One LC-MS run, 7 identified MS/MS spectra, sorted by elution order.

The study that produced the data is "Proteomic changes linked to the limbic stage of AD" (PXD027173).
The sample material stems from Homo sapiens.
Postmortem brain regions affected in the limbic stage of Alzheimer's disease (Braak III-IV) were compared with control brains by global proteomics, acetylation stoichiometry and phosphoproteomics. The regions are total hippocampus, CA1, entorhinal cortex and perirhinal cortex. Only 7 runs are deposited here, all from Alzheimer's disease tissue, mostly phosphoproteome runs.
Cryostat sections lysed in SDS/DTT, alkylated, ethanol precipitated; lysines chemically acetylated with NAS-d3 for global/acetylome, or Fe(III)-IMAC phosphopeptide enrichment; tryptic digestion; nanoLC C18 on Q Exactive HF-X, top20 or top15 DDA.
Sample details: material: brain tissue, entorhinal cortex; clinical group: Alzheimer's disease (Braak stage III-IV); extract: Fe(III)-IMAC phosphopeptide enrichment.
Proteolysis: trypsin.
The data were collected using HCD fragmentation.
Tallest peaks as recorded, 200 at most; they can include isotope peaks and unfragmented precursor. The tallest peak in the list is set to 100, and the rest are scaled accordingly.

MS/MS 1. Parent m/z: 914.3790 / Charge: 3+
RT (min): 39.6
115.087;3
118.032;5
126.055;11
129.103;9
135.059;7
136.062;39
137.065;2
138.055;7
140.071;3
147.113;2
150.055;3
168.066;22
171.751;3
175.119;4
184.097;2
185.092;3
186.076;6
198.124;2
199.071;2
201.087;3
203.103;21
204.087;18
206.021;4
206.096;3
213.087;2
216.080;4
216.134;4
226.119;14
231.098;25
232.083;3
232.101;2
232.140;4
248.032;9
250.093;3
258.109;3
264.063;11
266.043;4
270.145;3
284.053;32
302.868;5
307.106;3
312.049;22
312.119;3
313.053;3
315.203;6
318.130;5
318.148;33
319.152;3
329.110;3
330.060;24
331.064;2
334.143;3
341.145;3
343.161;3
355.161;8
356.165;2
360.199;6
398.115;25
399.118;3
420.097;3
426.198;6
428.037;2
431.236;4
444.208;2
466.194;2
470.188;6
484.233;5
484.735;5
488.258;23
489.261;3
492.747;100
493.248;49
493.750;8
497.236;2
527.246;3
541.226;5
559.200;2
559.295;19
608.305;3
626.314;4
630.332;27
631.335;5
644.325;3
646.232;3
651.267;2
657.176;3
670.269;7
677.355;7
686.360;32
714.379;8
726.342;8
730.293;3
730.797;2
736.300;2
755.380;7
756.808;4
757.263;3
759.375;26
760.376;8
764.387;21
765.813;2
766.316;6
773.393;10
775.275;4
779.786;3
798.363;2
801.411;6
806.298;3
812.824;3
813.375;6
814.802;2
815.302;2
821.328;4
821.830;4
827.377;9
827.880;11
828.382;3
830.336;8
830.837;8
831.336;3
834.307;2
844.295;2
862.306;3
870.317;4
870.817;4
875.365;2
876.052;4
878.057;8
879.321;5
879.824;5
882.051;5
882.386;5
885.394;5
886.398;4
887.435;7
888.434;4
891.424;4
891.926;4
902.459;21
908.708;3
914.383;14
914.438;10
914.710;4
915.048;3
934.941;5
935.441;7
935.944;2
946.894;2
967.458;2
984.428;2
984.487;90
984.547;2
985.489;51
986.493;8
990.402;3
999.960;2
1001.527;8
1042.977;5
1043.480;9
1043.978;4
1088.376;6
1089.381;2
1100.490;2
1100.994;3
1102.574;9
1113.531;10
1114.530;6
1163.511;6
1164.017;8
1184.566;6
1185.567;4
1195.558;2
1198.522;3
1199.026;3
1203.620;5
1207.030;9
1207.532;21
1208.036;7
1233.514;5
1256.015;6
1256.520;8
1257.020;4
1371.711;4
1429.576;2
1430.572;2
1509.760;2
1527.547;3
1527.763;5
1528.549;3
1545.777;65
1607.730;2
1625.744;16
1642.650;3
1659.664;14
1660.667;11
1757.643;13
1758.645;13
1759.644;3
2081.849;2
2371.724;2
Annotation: 175.12 [y1], 232.14 [y2], 360.20 [y3], 431.24 [y4], 488.26 [y5], 559.30 [y6], 630.33 [y7], 759.38 [y8], 887.44 [y9], 984.49 [y10], 492.75 [y10++], 1113.53 [y11], 1184.57 [y12], 827.38 [y16++], 891.42 [y17++], 934.94 [y18++], 1042.98 [y20++], 1100.49 [y21++], 1256.02 [y24++], 231.10 [b2], 318.13 [b3], 657.18 [b6], 1088.38 [b10], 814.80 [b15++], 1757.64 [b16], 879.32 [b16++], 967.46 [y10-NH3], 484.23 [y10-NH3++], 1163.51 [y23-H3PO4++], 1207.03 [y24-H3PO4++], 213.09 [b2-H2O], 559.20 [b6-H3PO4], 646.23 [b7-H3PO4], 775.28 [b8-H3PO4], 862.31 [b9-H3PO4], 990.40 [b10-H3PO4], 730.29 [b14-H3PO4++], 765.81 [b15-H3PO4++], 1659.66 [b16-H3PO4], 830.34 [b16-H3PO4++], 870.32 [b16-H2O++], 203.10 [a2], 908.71 [parent-NH3+++], 914.38 [parent+++], 198.12 [PQ-CO internal], 201.09 [EA internal], 216.13 [SK internal], 226.12 [PQ internal], 258.11 [QE internal], 341.15 [PDQ internal], 355.16 [EPQ internal], 426.20 [AEPQ internal], 470.19 [PDQE internal], 497.24 [PQEAA internal], 541.23 [PDQEA internal], 670.27 [PDQEAE internal], 232.10 [b2 isotope], 356.17 [EPQ internal isotope], 484.74 [y10-NH3++ isotope], 489.26 [y5 isotope], 493.25 [y10++ isotope], 493.75 [y10++ 2nd isotope], 631.34 [y7 isotope], 730.80 [b14-H3PO4++ isotope], 760.38 [y8 isotope], 815.30 [b15++ isotope], 827.88 [y16++ isotope], 828.38 [y16++ 2nd isotope], 830.84 [b16-H3PO4++ isotope], 831.34 [b16-H3PO4++ 2nd isotope], 870.82 [b16-H2O++ isotope], 879.82 [b16++ isotope], 888.43 [y9 isotope], 891.93 [y17++ isotope], 914.71 [parent+++ isotope], 915.05 [parent+++ 2nd isotope], 935.44 [y18++ isotope], 935.94 [y18++ 2nd isotope], 985.49 [y10 isotope], 986.49 [y10 2nd isotope], 1043.48 [y20++ isotope], 1043.98 [y20++ 2nd isotope], 1089.38 [b10 isotope], 1100.99 [y21++ isotope], 1114.53 [y11 isotope], 1164.02 [y23-H3PO4++ isotope], 1185.57 [y12 isotope], 1207.53 [y24-H3PO4++ isotope], 1208.04 [y24-H3PO4++ 2nd isotope], 1256.52 [y24++ isotope], 1257.02 [y24++ 2nd isotope], 1660.67 [b16-H3PO4 isotope], 1758.65 [b16 isotope], 1759.64 [b16 2nd isotope]
Leading candidate: TESGS(ph)DSESKPDQEAEPQEAAGAQGR
Assignment confidence: 0.95
Molecular formula: C104H166N33O52P | Calculated monoisotopic mass: 2740.1097 Da | Precursor error: +2.0 ppm | Backbone bonds with an ion: 19 of 25 | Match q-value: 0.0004

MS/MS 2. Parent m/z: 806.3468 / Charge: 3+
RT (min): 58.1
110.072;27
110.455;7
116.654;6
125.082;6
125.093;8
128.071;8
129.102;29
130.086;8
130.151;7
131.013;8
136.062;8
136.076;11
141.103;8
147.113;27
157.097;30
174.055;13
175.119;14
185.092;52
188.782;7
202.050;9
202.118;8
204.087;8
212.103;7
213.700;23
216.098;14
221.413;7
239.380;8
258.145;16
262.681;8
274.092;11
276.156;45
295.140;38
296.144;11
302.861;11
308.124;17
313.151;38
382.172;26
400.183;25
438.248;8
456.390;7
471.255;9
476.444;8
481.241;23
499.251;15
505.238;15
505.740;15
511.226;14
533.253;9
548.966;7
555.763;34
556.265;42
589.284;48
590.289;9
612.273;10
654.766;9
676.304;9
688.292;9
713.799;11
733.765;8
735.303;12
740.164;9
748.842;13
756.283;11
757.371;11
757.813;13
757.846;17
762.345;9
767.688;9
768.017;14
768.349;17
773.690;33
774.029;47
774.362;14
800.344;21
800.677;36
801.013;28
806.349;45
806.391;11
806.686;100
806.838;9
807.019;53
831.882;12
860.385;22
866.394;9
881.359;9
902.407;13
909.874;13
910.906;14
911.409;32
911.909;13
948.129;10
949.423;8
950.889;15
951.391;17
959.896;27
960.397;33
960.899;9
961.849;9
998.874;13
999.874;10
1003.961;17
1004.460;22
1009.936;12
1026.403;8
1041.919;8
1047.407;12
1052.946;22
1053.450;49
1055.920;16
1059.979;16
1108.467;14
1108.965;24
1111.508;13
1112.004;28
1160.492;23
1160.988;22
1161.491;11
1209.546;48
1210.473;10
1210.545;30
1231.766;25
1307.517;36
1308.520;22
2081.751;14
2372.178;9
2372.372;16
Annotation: 147.11 [y1], 276.16 [y2], 589.28 [y5], 756.28 [y6], 1047.41 [y8], 1210.47 [y9], 1307.52 [y10], 959.90 [y17++], 1052.95 [y19++], 1160.49 [y21++], 185.09 [b2], 313.15 [b3], 400.18 [b4], 499.25 [b5], 505.24 [b11++], 555.76 [b12++], 129.10 [y1-H2O], 130.09 [y1-NH3], 258.15 [y2-H2O], 949.42 [y8-H3PO4], 1209.55 [y10-H3PO4], 831.88 [y15-H3PO4++], 860.39 [y16-H3PO4++], 910.91 [y17-H3PO4++], 950.89 [y17-H2O++], 1003.96 [y19-H3PO4++], 1108.47 [y20-NH3++], 1111.51 [y21-H3PO4++], 382.17 [b4-H2O], 481.24 [b5-H2O], 157.10 [a2], 471.26 [a5], 773.69 [parent-H3PO4+++], 800.34 [parent-H2O+++], 800.68 [parent-NH3+++], 806.35 [parent+++], 216.10 [SQ internal], 110.07 [H immonium], 136.08 [Y immonium], 505.74 [b11++ isotope], 556.27 [b12++ isotope], 590.29 [y5 isotope], 774.03 [parent-H3PO4+++ isotope], 774.36 [parent-H3PO4+++ 2nd isotope], 801.01 [parent-NH3+++ isotope], 806.69 [parent+++ isotope], 807.02 [parent+++ 2nd isotope], 951.39 [y17-H2O++ isotope], 960.40 [y17++ isotope], 960.90 [y17++ 2nd isotope], 1004.46 [y19-H3PO4++ isotope], 1053.45 [y19++ isotope], 1108.97 [y20-NH3++ isotope], 1112.00 [y21-H3PO4++ isotope], 1160.99 [y21++ isotope], 1161.49 [y21++ 2nd isotope], 1210.55 [y10-H3PO4 isotope], 1308.52 [y10 isotope]
Leading candidate: PSQSVTGSAGHTPYYQS(ph)PTDEK
Assignment confidence: 0.95
Molecular formula: C100H150N27O41P | Calculated monoisotopic mass: 2416.0220 Da | Precursor error: -1.4 ppm | Backbone bonds with an ion: 13 of 21 | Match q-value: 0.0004

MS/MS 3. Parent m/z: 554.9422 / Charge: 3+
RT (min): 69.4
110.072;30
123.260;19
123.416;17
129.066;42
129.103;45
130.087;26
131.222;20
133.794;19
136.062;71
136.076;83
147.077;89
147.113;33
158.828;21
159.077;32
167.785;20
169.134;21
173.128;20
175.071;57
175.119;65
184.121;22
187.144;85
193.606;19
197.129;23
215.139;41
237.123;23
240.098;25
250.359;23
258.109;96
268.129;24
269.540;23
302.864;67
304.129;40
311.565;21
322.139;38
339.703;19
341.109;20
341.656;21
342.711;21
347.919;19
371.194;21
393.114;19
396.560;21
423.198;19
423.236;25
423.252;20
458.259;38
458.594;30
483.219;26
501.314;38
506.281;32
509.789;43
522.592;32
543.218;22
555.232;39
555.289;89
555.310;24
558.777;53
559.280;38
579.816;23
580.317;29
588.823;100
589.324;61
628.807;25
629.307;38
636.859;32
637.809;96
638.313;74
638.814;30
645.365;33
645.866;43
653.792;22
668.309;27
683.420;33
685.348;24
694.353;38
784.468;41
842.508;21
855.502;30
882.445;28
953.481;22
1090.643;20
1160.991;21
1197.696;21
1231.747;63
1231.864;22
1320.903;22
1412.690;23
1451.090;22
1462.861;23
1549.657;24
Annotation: 175.12 [y1], 501.31 [y4], 668.31 [y5], 882.45 [y7], 953.48 [y8], 558.78 [y9++], 637.81 [y11++], 694.35 [y12++], 175.07 [b2], 683.42 [y6-H3PO4], 784.47 [y7-H3PO4], 855.50 [y8-H3PO4], 509.79 [y9-H3PO4++], 588.82 [y11-H3PO4++], 628.81 [y11-H2O++], 645.37 [y12-H3PO4++], 685.35 [y12-H2O++], 258.11 [b3-H2O], 371.19 [b4-H2O], 147.08 [a2], 304.13 [GTY-H2O internal], 322.14 [GTY internal], 136.08 [Y immonium], 559.28 [y9++ isotope], 589.32 [y11-H3PO4++ isotope], 629.31 [y11-H2O++ isotope], 638.31 [y11++ isotope], 638.81 [y11++ 2nd isotope], 645.87 [y12-H3PO4++ isotope]
Leading candidate: SSTIGTYATLS(ph)PTKR
Assignment confidence: 0.99
Molecular formula: C68H116N19O27P | Calculated monoisotopic mass: 1661.8026 Da | Precursor error: +1.3 ppm | Backbone bonds with an ion: 9 of 14 | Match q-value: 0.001

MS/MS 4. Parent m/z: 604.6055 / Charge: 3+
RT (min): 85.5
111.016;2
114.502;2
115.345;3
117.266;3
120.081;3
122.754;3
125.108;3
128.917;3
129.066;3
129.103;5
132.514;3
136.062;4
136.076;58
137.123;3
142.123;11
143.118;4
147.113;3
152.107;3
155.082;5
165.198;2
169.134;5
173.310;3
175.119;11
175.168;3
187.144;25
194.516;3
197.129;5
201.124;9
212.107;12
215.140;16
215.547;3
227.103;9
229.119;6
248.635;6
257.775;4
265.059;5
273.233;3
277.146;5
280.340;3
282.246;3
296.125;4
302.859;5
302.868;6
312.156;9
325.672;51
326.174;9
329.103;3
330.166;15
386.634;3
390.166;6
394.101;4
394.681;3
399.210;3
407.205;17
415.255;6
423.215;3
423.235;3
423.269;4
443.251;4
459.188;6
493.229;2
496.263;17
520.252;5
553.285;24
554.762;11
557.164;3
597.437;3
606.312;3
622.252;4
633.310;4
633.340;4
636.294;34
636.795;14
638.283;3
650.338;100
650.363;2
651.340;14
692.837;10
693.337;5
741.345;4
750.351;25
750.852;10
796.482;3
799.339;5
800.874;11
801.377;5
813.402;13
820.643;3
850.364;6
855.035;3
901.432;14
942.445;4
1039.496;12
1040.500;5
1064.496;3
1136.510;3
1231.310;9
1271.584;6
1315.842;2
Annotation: 175.12 [y1], 399.21 [y3], 496.26 [y4], 248.64 [y4++], 553.29 [y5], 277.15 [y5++], 650.34 [y6], 325.67 [y6++], 813.40 [y7], 407.21 [y7++], 942.45 [y8], 1039.50 [y9], 520.25 [y9++], 799.34 [y13++], 215.14 [b2], 330.17 [b3], 443.25 [b4], 606.31 [b5], 633.31 [y6-NH3], 554.76 [y10-H3PO4++], 1271.58 [y11-H3PO4], 636.29 [y11-H3PO4++], 692.84 [y12-H3PO4++], 750.35 [y13-H3PO4++], 800.87 [y14-H3PO4++], 197.13 [b2-H2O], 312.16 [b3-H2O], 901.43 [b8-H3PO4], 1064.50 [b9-H3PO4], 187.14 [a2], 415.26 [a4], 155.08 [PG internal], 201.12 [DL-CO internal], 227.10 [PE internal], 229.12 [DL internal], 265.06 [S(ph)P internal], 390.17 [PEY internal], 394.10 [S(ph)PE internal], 493.23 [TDLY internal], 557.16 [YS(ph)PE internal], 136.08 [Y immonium], 326.17 [y6++ isotope], 636.80 [y11-H3PO4++ isotope], 651.34 [y6 isotope], 693.34 [y12-H3PO4++ isotope], 750.85 [y13-H3PO4++ isotope], 801.38 [y14-H3PO4++ isotope], 1040.50 [y9 isotope]
Leading candidate: LTDLYS(ph)PEYPGPSHR
Assignment confidence: 0.99
Molecular formula: C78H115N20O28P | Calculated monoisotopic mass: 1810.7927 Da | Precursor error: +1.1 ppm | Backbone bonds with an ion: 12 of 14 | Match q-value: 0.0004

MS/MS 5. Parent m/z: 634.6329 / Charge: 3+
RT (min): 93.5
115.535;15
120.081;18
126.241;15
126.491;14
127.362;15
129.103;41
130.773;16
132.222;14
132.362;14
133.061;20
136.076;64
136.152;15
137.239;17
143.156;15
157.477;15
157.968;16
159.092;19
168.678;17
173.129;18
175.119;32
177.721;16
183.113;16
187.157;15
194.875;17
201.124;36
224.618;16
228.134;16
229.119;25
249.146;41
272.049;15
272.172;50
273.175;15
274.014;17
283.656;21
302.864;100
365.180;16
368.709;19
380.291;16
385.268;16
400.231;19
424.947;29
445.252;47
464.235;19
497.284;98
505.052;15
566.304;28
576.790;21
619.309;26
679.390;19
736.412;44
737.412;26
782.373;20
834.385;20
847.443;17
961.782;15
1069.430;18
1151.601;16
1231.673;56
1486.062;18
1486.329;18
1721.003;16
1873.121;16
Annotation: 175.12 [y1], 272.17 [y2], 400.23 [y4], 497.28 [y5], 249.15 [y5++], 834.39 [y8], 228.13 [b2], 619.31 [b5], 782.37 [b6], 566.30 [y6-H3PO4], 283.66 [y6-H3PO4++], 679.39 [y7-H3PO4], 736.41 [y8-H3PO4], 368.71 [y8-H3PO4++], 136.08 [Y immonium], 273.18 [y2 isotope], 737.41 [y8-H3PO4 isotope]
Leading candidate: QVVEYYASQGIS(ph)PGAPR
Assignment confidence: 0.99
Molecular formula: C81H125N22O29P | Calculated monoisotopic mass: 1900.8720 Da | Precursor error: +2.5 ppm | Backbone bonds with an ion: 8 of 16 | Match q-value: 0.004

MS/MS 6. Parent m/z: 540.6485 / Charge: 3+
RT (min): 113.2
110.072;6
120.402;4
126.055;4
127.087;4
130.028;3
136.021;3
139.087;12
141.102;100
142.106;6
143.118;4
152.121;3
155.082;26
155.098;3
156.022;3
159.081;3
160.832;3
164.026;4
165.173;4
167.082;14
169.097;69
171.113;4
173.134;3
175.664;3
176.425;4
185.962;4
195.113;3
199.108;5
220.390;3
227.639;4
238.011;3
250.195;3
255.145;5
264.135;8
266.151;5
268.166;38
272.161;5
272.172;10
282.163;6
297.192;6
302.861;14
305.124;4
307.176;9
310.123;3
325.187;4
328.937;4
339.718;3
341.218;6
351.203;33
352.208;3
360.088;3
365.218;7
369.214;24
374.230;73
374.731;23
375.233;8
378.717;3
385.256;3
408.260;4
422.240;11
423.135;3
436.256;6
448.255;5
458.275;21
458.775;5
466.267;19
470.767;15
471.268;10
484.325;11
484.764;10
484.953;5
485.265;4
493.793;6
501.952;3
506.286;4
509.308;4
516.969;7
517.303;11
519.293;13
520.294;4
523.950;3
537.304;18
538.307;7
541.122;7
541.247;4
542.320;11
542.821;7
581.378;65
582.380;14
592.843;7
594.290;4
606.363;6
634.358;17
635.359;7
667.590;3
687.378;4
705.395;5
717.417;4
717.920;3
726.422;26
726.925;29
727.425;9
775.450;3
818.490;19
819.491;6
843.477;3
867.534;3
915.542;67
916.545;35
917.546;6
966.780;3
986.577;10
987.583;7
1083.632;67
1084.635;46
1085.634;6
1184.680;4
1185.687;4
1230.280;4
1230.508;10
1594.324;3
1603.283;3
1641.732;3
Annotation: 272.17 [y2], 385.26 [y3], 484.33 [y4], 581.38 [y5], 339.72 [y6++], 374.23 [y7++], 818.49 [y8], 915.54 [y9], 458.28 [y9++], 986.58 [y10], 493.79 [y10++], 1083.63 [y11], 542.32 [y11++], 1184.68 [y12], 592.84 [y12++], 726.42 [y15++], 516.97 [y16+++], 169.10 [b2], 266.15 [b3], 436.26 [b5], 537.30 [b6], 634.36 [b7], 705.40 [b8], 255.15 [y2-NH3], 717.42 [y15-H2O++], 519.29 [b6-H2O], 687.38 [b8-H2O], 141.10 [a2], 408.26 [a5], 509.31 [a6], 606.36 [a7], 127.09 [PG-CO internal], 139.09 [S(-h2o)P-CO internal], 143.12 [GL-CO internal], 155.08 [PG internal], 167.08 [S(-h2o)P internal], 171.11 [GL internal], 195.11 [PP internal], 199.11 [TP internal], 264.14 [S(-h2o)PP internal], 268.17 [PGL internal], 272.16 [GLT internal], 365.22 [PPGL internal], 369.21 [PGLT internal], 466.27 [PPGLT internal], 142.11 [a2 isotope], 374.73 [y7++ isotope], 375.23 [y7++ 2nd isotope], 458.78 [y9++ isotope], 517.30 [y16+++ isotope], 520.29 [b6-H2O isotope], 538.31 [b6 isotope], 542.82 [y11++ isotope], 582.38 [y5 isotope], 635.36 [b7 isotope], 717.92 [y15-H2O++ isotope], 726.93 [y15++ isotope], 727.43 [y15++ 2nd isotope], 819.49 [y8 isotope], 916.55 [y9 isotope], 917.55 [y9 2nd isotope], 987.58 [y10 isotope], 1084.64 [y11 isotope], 1085.63 [y11 2nd isotope], 1185.69 [y12 isotope]
Leading candidate: APPGLTPAPAS(-h2o)PPVLPR
Assignment confidence: 0.90
Molecular formula: C76H122N20O19 | Calculated monoisotopic mass: 1618.9195 Da | Precursor error: +2.6 ppm | Backbone bonds with an ion: 14 of 16 | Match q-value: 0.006

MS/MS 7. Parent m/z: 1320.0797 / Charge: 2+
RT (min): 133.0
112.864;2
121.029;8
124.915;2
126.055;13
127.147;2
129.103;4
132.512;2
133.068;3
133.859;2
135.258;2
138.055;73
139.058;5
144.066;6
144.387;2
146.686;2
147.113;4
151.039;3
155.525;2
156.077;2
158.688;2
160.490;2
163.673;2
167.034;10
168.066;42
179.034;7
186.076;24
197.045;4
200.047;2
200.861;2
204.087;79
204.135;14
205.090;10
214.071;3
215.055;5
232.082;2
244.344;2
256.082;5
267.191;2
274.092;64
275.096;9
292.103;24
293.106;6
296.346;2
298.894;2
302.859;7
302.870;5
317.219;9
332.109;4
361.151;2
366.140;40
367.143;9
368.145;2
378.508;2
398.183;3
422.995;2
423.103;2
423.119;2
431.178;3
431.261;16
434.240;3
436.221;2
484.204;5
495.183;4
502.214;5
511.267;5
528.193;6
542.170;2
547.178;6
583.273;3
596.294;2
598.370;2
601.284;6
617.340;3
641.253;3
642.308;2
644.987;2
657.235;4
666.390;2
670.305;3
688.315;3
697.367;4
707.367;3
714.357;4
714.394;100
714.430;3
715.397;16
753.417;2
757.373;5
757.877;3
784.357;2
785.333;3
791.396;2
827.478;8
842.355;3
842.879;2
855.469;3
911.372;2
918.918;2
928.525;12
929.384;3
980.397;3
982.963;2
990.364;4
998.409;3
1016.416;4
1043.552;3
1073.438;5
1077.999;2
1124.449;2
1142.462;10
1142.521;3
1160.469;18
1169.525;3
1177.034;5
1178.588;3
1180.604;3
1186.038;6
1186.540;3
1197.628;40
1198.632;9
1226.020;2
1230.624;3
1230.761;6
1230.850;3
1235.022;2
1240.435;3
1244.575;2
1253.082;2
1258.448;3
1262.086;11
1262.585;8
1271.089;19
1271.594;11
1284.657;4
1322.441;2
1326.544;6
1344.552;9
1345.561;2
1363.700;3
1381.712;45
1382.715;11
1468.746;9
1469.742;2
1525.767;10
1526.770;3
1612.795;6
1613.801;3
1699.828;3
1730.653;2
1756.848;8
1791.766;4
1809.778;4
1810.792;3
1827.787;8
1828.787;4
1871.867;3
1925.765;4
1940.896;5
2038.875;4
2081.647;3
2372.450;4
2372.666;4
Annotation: 147.11 [y1], 204.14 [y2], 317.22 [y3], 431.26 [y4], 617.34 [y5], 714.39 [y6], 827.48 [y7], 928.53 [y8], 1043.55 [y9], 1197.63 [y11], 1284.66 [y12], 1381.71 [y13], 1468.75 [y14], 1525.77 [y15], 1612.80 [y16], 1699.83 [y17], 1756.85 [y18], 1871.87 [y19], 2038.88 [y20], 1235.02 [y24++], 502.21 [b5], 601.28 [b6], 1258.45 [b13], 1925.77 [b20], 129.10 [y1-H2O], 697.37 [y6-NH3], 1180.60 [y11-NH3], 1363.70 [y13-H2O], 1940.90 [y20-H3PO4], 1078.00 [y22-H3PO4++], 1142.52 [y23-H3PO4++], 1186.04 [y24-H3PO4++], 1226.02 [y24-H2O++], 484.20 [b5-H2O], 583.27 [b6-H2O], 670.31 [b7-H3PO4], 785.33 [b8-H3PO4], 842.36 [b9-H3PO4], 929.38 [b10-H3PO4], 1016.42 [b11-H3PO4], 1073.44 [b12-H3PO4], 1160.47 [b13-H3PO4], 1240.44 [b13-H2O], 1344.55 [b15-H3PO4], 1827.79 [b20-H3PO4], 1271.09 [parent-H3PO4++], 332.11 [SED internal], 398.18 [PWN internal], 431.18 [VSED internal], 511.27 [LPWN internal], 715.40 [y6 isotope], 1186.54 [y24-H3PO4++ isotope], 1198.63 [y11 isotope], 1271.59 [parent-H3PO4++ isotope], 1345.56 [b15-H3PO4 isotope], 1382.72 [y13 isotope], 1469.74 [y14 isotope], 1526.77 [y15 isotope], 1613.80 [y16 isotope], 1828.79 [b20-H3PO4 isotope]
Leading candidate: AVSEDVS(ph)N(deam)GSSGSPSPGDTLPWNLGK
Assignment confidence: 0.90
Molecular formula: C108H168N29O46P | Calculated monoisotopic mass: 2638.1436 Da | Precursor error: +0.5 ppm | Backbone bonds with an ion: 21 of 25